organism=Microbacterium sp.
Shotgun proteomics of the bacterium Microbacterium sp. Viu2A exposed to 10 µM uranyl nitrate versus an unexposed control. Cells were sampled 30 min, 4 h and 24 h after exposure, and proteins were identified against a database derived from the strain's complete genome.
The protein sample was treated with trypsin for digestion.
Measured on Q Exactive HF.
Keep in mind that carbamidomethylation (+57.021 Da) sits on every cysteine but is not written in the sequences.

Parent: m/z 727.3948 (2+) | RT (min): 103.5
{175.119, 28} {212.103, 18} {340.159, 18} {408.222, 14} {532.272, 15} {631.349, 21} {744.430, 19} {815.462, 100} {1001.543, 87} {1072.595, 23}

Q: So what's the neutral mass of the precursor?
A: Evaluating 2 × (m/z − 1.00728) gives 1452.775 Da.

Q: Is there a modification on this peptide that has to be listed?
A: The answer is no.

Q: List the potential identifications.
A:
1) IGPNAWALVIEDR | 99%

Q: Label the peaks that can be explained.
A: 175.12 [y(1)]; 212.10 [PN internal]; 532.27 [y(4)]; 631.35 [y(5)]; 744.43 [y(6)]; 815.46 [y(7)]; 1001.54 [y(8)]; 1072.60 [y(9)]